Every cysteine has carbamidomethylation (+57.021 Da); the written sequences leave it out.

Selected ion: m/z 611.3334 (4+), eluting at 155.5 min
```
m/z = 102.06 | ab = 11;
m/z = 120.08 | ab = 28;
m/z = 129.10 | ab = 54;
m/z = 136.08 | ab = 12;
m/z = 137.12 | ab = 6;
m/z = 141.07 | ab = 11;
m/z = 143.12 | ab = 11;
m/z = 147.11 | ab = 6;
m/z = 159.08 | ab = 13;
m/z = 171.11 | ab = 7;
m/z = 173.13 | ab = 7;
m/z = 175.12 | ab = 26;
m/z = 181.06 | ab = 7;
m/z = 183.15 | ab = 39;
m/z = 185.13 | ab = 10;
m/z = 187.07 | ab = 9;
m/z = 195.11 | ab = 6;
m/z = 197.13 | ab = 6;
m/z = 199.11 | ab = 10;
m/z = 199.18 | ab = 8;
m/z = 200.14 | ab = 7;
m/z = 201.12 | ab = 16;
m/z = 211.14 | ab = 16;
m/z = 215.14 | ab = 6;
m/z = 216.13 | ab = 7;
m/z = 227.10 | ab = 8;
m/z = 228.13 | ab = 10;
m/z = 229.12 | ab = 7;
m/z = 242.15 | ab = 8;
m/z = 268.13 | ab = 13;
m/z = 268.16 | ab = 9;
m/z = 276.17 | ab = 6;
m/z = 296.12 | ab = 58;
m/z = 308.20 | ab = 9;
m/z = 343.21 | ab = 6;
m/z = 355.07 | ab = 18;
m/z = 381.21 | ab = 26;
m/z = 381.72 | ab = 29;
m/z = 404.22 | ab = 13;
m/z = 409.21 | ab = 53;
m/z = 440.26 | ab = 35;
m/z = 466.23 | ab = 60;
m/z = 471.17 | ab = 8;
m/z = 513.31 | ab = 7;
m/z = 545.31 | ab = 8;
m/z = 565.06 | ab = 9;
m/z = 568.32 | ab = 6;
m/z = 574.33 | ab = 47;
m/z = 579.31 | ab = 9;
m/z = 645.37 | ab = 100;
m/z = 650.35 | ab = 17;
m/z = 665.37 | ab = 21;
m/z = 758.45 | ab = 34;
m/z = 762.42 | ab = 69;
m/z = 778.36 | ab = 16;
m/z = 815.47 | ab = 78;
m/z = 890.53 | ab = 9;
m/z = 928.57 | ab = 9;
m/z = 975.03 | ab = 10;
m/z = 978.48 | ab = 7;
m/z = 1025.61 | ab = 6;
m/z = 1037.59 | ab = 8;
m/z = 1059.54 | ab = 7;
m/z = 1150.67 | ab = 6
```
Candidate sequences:
  GEPPLPEEDLSKLFKPPQPPAR | very high
Mods: none; Calculated mass: 2441.2955 Da; Precursor error: +3.7 ppm; Explained intensity: 26%; Bonds covered: 10 of 21; From protein: Eukaryotic translation initiation factor 3 subunit H (EIF3H, O15372); Protein positions: 292-313; Taxon: Homo sapiens; Measured neutral mass: 2441.304 Da
Fragment assignments: 175.12 y1, 343.21 y3, 440.26 y4, 568.32 y5, 665.37 y6, 762.42 y7, 381.72 y7++, 1037.59 y9, 1150.67 y10, 975.03 y17++, 650.35 y17+++, 187.07 b2, 159.08 a2, 308.20 internal-PPL, 471.17 internal-PEED, 102.06 imm(E), 120.08 imm(F)

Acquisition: The sample analysed here came from Homo sapiens. Experimental condition: material: breast tumour tissue (FFPE) spiked with super-SILAC mix. Digestion protease: trypsin. Precursor fragmentation: HCD.